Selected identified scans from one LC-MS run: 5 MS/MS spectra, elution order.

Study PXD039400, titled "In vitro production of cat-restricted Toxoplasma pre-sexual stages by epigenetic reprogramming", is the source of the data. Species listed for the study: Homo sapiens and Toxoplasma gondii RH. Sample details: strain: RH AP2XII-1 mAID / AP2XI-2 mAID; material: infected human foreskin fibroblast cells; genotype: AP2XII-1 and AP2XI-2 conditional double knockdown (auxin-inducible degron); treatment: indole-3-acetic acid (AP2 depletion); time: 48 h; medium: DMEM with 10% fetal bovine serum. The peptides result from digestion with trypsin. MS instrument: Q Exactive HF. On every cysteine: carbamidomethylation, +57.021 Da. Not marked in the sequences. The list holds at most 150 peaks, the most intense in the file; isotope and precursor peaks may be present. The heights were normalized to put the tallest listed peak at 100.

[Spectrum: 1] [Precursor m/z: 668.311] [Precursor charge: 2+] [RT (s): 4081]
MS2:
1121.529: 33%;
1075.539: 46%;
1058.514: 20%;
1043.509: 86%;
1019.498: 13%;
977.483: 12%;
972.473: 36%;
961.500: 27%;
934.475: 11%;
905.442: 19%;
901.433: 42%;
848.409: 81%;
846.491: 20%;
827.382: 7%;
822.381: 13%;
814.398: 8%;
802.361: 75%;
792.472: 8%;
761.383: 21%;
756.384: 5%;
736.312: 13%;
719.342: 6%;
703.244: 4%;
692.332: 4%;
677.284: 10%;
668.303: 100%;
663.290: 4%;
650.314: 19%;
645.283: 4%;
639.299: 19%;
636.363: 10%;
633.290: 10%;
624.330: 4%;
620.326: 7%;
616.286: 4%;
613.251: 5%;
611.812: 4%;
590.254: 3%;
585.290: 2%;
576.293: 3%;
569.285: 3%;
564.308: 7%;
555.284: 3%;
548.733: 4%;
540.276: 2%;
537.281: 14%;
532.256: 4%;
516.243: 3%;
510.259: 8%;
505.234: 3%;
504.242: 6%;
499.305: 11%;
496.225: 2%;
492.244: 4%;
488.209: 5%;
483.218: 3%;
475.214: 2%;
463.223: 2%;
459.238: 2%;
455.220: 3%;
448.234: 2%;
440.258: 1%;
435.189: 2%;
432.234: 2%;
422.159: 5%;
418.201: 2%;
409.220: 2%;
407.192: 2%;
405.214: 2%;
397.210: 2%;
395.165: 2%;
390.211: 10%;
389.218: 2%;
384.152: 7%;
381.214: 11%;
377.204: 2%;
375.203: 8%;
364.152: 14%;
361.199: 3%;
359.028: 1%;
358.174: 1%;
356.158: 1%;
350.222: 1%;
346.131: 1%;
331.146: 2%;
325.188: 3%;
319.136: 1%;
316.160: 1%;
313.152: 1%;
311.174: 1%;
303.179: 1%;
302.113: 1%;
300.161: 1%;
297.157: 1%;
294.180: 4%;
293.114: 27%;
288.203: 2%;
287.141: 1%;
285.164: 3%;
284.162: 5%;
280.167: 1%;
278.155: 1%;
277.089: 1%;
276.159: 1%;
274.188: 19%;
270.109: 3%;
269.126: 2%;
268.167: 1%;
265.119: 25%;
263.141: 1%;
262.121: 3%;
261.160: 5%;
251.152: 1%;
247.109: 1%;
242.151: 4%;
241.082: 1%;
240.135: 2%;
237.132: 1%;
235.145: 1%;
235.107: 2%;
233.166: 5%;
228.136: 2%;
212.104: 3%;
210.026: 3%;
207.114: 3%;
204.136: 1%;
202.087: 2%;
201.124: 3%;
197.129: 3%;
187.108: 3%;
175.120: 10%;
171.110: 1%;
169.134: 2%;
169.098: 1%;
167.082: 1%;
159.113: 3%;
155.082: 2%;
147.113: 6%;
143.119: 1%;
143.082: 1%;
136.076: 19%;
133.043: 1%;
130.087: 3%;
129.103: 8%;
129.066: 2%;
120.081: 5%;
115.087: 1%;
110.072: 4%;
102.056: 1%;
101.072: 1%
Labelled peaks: [(147.11, "y1 +K"), (294.18, "y2 +F"), (381.21, "y3 +S"), (510.26, "y4 +E"), (639.30, "y5 +E"), (802.36, "y6 +Y"), (901.43, "y7 +V"), (972.47, "y8 +A"), (1043.51, "y9 +A"), (293.11, "b2 +YE"), (364.15, "b3 +A"), (435.19, "b4 +A"), (129.10, "y1-H2O"), (130.09, "y1-NH3"), (492.24, "y4-H2O"), (516.24, "b5-H2O"), (265.12, "a2"), (407.19, "a4"), (242.15, "int AAV"), (405.21, "int AAVY"), (422.16, "int YEE"), (463.22, "int AVYE"), (102.06, "immonium E"), (120.08, "immonium F"), (136.08, "immonium Y")]
Best match: YEAAVYEESFK (0.99)
Calculated monoisotopic mass: 1334.6030 Da
Precursor neutral mass: 1334.607 Da

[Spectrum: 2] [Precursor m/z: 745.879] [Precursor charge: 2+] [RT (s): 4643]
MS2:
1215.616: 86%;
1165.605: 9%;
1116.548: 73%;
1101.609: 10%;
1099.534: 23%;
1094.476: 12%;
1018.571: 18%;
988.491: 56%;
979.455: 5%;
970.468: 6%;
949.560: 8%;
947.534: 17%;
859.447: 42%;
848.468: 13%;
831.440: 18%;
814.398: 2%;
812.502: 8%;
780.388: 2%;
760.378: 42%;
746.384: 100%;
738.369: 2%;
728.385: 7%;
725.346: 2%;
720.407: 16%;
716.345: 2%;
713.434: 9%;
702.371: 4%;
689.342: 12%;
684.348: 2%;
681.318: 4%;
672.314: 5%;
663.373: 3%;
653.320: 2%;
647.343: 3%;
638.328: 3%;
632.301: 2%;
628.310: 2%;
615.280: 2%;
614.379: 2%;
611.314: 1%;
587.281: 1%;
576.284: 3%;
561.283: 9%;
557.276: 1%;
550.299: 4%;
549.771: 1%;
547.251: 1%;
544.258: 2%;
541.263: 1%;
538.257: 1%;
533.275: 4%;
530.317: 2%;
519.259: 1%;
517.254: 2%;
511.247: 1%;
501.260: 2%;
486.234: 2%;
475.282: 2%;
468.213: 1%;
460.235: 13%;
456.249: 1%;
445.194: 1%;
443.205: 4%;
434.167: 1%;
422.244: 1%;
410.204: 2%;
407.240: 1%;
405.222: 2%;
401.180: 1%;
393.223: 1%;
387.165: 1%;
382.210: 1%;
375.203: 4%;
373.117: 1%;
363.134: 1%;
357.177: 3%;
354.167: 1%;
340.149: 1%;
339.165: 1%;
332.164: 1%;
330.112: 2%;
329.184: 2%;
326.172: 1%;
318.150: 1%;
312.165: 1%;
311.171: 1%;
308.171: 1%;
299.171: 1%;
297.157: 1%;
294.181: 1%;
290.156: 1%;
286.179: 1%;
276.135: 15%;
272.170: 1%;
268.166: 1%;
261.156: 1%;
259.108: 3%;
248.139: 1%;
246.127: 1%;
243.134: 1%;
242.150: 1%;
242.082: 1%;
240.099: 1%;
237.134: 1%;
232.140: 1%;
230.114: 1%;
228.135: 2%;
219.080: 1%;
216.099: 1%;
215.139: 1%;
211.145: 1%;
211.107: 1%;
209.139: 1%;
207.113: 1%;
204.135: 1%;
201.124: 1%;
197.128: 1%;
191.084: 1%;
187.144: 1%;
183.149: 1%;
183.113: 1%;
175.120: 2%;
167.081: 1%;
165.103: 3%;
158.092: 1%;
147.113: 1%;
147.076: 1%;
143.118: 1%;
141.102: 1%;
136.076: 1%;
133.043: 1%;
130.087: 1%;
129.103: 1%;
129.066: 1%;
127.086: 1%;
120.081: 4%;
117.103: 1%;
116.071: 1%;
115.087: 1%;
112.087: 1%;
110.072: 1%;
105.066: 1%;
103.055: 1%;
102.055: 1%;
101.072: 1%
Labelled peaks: [(175.12, "y1 +R"), (232.14, "y2 +G"), (460.24, "y4 +PM"), (561.28, "y5 +T"), (689.34, "y6 +Q"), (760.38, "y7 +A"), (859.45, "y8 +V"), (988.49, "y9 +E"), (1116.55, "y10 +Q"), (1215.62, "y11 +V"), (276.14, "b2 +FQ"), (375.20, "b3 +V"), (632.30, "b5 +QE"), (158.09, "y1-NH3"), (443.21, "y4-NH3"), (544.26, "y5-NH3"), (672.31, "y6-NH3"), (549.77, "y10-H2O^2"), (259.11, "b2-NH3"), (486.23, "b4-NH3"), (615.28, "b5-NH3"), (248.14, "a2"), (228.14, "int QV"), (230.11, "int QT"), (299.17, "int VAQ"), (339.17, "int VQE-H2O"), (357.18, "int VQE"), (456.25, "int VQEV"), (101.07, "immonium Q"), (102.06, "immonium E"), (112.09, "immonium R-NH3"), (120.08, "immonium F")]
Best match: FQVQEVAQTPMGR (0.99)
Calculated monoisotopic mass: 1489.7347 Da
Precursor neutral mass: 1489.743 Da

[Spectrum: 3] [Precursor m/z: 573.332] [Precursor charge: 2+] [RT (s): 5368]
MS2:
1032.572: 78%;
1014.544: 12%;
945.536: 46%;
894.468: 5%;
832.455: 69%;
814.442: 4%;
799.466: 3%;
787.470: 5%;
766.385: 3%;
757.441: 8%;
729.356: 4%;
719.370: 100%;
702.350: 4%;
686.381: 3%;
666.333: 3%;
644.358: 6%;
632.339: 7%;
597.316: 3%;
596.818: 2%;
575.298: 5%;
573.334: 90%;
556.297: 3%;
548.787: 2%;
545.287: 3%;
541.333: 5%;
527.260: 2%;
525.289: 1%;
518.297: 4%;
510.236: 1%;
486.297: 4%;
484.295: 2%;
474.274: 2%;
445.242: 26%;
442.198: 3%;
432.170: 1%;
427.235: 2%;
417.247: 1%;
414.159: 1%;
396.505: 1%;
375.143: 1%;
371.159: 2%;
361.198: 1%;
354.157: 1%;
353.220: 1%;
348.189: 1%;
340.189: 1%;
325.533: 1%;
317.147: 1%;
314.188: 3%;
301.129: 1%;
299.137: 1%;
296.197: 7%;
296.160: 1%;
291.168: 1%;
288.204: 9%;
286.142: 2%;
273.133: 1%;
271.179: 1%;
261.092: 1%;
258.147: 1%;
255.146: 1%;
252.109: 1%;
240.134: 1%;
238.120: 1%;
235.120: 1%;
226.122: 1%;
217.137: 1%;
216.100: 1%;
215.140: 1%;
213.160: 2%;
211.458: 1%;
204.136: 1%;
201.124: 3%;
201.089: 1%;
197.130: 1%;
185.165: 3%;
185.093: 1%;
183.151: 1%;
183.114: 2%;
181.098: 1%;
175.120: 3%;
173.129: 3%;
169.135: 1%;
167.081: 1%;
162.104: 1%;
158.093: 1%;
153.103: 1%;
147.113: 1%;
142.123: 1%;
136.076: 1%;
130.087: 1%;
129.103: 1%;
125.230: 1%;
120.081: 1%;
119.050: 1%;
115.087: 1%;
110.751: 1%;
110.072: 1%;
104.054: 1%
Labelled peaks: [(175.12, "y1 +R"), (288.20, "y2 +I"), (417.25, "y3 +E"), (518.30, "y4 +T"), (632.34, "y5 +N"), (719.37, "y6 +S"), (832.46, "y7 +I"), (945.54, "y8 +L"), (1032.57, "y9 +S"), (201.12, "b2 +IS"), (158.09, "y1-NH3"), (271.18, "y2-NH3"), (702.35, "y6-NH3"), (814.44, "y7-H2O"), (183.11, "b2-H2O"), (296.20, "b3-H2O"), (173.13, "a2"), (573.33, "p^2"), (216.10, "int NT")]
Best match: ISLISNTEIR (0.99)
Calculated monoisotopic mass: 1144.6452 Da
Precursor neutral mass: 1144.649 Da

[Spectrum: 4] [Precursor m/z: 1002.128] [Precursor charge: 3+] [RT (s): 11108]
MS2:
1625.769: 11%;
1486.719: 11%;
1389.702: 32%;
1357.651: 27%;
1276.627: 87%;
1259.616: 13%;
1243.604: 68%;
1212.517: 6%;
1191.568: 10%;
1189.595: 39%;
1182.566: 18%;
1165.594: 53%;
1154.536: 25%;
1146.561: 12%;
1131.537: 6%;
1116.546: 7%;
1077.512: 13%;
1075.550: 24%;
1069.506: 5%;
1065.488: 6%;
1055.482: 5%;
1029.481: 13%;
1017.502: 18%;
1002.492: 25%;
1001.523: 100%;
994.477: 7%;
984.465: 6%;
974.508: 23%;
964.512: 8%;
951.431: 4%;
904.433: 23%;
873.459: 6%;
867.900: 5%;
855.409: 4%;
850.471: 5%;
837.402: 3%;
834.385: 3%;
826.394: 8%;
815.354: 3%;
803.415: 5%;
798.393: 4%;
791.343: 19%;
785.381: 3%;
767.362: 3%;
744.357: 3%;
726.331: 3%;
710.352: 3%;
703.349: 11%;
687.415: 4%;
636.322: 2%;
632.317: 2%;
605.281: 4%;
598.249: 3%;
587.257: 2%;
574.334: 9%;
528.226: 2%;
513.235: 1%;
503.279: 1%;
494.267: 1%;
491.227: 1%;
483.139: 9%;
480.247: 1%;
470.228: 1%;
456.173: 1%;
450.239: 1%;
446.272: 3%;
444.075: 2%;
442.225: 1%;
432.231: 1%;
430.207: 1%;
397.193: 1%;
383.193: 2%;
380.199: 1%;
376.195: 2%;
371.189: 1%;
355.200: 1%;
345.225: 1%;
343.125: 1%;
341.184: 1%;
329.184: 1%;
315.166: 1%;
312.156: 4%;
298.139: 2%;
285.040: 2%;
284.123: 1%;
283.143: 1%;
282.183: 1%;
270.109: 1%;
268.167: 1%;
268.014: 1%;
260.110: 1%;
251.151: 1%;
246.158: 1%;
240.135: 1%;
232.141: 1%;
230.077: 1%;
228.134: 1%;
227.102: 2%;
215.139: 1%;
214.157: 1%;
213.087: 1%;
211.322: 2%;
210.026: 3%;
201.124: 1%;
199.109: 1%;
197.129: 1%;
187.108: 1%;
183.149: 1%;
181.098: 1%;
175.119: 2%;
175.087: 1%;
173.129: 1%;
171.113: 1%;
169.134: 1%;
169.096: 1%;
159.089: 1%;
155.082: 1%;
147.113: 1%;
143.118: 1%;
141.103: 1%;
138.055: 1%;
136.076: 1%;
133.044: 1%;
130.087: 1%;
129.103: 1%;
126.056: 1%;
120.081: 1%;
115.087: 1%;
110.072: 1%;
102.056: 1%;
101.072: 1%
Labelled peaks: [(175.12, "y1 +R"), (376.20, "y3 +NS"), (491.23, "y4 +D"), (791.34, "y6 +WN"), (904.43, "y7 +I"), (1017.50, "y8 +L"), (1146.56, "y9 +E"), (1243.60, "y10 +P"), (1357.65, "y11 +N"), (1486.72, "y12 +E"), (1029.48, "y17^2"), (1154.54, "y19^2 +HI"), (230.08, "b2 +DN"), (456.17, "b4 +PE"), (598.25, "b6 +AA"), (834.39, "b8 +VH"), (587.26, "y5-H2O"), (1077.51, "b10-NH3"), (815.35, "b15-H2O^2"), (1191.57, "b21-H2O^2"), (298.14, "int PEA"), (102.06, "immonium E"), (110.07, "immonium H"), (120.08, "immonium F")]
Best match: DNPEAAVHIFEGTHENPELIWNDNSR (0.90)
Calculated monoisotopic mass: 3003.3747 Da
Precursor neutral mass: 3003.362 Da

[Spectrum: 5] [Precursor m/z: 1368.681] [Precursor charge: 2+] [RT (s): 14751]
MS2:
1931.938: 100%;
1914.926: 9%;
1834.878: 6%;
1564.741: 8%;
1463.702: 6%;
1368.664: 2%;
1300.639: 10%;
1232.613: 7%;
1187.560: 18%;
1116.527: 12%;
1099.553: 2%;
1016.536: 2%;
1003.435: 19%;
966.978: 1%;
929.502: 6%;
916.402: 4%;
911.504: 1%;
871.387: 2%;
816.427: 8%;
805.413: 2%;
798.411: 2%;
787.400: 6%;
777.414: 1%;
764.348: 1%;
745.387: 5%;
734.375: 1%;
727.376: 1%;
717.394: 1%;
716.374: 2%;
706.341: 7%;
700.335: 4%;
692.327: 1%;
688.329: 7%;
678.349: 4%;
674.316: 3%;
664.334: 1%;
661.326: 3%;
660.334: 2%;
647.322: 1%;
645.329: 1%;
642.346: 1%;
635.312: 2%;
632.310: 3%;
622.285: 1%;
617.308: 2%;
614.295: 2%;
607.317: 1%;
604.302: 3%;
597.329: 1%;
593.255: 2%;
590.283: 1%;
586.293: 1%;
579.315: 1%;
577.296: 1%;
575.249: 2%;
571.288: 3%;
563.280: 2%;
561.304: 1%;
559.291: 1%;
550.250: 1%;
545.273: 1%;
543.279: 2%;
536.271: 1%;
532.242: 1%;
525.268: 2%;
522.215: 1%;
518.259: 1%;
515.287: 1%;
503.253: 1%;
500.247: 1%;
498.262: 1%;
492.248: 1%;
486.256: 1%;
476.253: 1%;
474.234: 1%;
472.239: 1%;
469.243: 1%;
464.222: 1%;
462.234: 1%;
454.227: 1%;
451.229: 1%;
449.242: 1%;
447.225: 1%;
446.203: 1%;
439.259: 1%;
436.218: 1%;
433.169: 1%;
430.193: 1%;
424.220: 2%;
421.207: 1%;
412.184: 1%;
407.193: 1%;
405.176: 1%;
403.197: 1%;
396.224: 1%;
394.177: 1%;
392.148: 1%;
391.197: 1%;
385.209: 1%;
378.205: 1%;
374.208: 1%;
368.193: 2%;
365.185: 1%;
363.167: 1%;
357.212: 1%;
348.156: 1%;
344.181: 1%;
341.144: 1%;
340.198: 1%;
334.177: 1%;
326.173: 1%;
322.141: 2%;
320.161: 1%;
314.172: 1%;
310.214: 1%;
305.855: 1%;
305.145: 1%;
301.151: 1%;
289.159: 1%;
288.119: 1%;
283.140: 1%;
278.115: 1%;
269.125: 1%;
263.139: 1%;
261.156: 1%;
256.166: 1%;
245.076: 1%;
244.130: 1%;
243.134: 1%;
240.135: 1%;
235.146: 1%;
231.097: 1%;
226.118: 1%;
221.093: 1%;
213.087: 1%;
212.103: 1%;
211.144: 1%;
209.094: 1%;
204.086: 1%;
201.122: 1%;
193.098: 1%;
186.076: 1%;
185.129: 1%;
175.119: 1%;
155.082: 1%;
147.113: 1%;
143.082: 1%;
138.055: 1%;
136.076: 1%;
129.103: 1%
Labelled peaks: [(147.11, "y1 +K"), (261.16, "y2 +N"), (424.22, "y3 +Y"), (571.29, "y4 +F"), (700.34, "y5 +E"), (916.40, "y7 +TD"), (1003.44, "y8 +S"), (1116.53, "y9 +L"), (1187.56, "y10 +A"), (1300.64, "y11 +L"), (1463.70, "y12 +Y"), (1564.74, "y13 +T"), (1834.88, "y17"), (1931.94, "y18 +P"), (143.08, "b2 +AA"), (256.17, "b3 +L"), (385.21, "b4 +E"), (486.26, "b5 +T"), (543.28, "b6 +G"), (706.34, "b7 +Y"), (805.41, "b8 +V"), (129.10, "y1-H2O"), (244.13, "y2-NH3"), (407.19, "y3-NH3"), (1914.93, "y18-NH3"), (525.27, "b6-H2O"), (688.33, "b7-H2O"), (787.40, "b8-H2O"), (357.21, "a4"), (678.35, "a7"), (777.41, "a8"), (155.08, "int PG"), (185.13, "int AL"), (193.10, "int GY-CO"), (201.12, "int VT"), (212.10, "int PGG"), (213.09, "int ET-H2O"), (221.09, "int GY"), (231.10, "int ET"), (235.15, "int YV-CO"), (243.13, "int LE"), (245.08, "int DE"), (263.14, "int YV"), (269.13, "int PGGG"), (278.12, "int YN"), (288.12, "int ETG"), (314.17, "int ALE"), (320.16, "int GYV"), (322.14, "int TGY"), (326.17, "int LET-H2O"), (344.18, "int LET"), (368.19, "int PGGGV"), (378.21, "int TYL"), (392.15, "int DEF"), (421.21, "int TGYV"), (449.24, "int TYLA"), (469.24, "int PGGGVT"), (136.08, "immonium Y")]
Best match: AALETGYVPGGGVTYLALSTDEFYNK (0.99)
Calculated monoisotopic mass: 2735.3330 Da
Precursor neutral mass: 2735.347 Da